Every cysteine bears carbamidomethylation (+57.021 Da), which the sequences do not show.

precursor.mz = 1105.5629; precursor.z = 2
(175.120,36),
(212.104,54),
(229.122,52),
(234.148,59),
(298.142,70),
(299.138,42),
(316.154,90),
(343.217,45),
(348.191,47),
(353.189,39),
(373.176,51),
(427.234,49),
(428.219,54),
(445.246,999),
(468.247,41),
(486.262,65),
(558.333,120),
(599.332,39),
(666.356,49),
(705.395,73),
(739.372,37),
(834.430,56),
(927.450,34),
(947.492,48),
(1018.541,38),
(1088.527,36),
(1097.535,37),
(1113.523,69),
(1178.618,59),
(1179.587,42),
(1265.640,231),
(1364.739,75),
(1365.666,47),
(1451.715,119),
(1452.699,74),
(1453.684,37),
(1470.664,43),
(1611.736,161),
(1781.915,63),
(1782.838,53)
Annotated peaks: y2 +SK 234.148 | y3 +N 348.191 | y4 +P 445.246 | y5 +I 558.333 | y6 +F 705.395 | y7 +E 834.430 | y9 +AL 1018.541 | y10 +C 1178.618 | y11 +S 1265.640 | y13 +SV 1451.715 | y14 +C 1611.736 | b2 +LD 229.122 | b3 +S 316.154 | b5 +LG 486.262 | b6 +L 599.332 | y4-H2O 427.234 | y4-NH3 428.219 | b3-H2O 298.142 | b5-H2O 468.247 | b9-H2O 927.450 | int. PN 212.104 | int. PNS 299.138 | int. DSLG 373.176
Candidate: LDSLGLCSVSCALEFIPNSK
Chance of being right: 99%
Modified residues: only the fixed ones | Monoisotopic mass: 2209.0759 Da | Mass error: +16.0 ppm | Source protein: Translational activator of cytochrome c oxidase 1 (TACO1, Q9BSH4) | Protein positions: 246-265 | Measured neutral mass: 2209.111 Da | Order not fixed by the main ion series: L1-D2, L4-G5, S8-V9, A12-L13, S19-K20

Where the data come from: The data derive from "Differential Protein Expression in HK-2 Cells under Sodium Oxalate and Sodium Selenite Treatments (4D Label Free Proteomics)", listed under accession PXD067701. The specimen is from Homo sapiens. Conditions of this sample: strain: HK-2; material: cells; treatment: sodium oxalate. Enzymatic digestion was performed using trypsin. Fragmentation: HCD; instrument: Q Exactive.